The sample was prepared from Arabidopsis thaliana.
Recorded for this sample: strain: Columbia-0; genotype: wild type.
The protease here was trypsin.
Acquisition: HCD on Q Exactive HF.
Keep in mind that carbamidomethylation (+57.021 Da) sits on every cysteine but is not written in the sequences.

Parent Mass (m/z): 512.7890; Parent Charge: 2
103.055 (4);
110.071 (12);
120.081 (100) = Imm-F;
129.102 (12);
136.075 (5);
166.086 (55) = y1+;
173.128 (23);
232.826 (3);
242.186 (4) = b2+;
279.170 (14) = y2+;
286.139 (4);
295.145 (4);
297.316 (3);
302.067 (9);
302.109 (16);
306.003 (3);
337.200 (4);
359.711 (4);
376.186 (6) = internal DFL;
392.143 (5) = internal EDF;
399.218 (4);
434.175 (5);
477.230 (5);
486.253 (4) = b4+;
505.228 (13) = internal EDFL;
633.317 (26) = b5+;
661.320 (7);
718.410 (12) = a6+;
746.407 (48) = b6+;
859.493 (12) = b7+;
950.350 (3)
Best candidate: IKEDFLIF
How sure: almost certain
Modified residues: none | Monoisotopic mass: 1023.5641 Da | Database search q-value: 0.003 | Observed mass: 1023.563 Da | Cleavage: one end was not made by the enzyme | Order taken from the database: I1-K2, E3-D4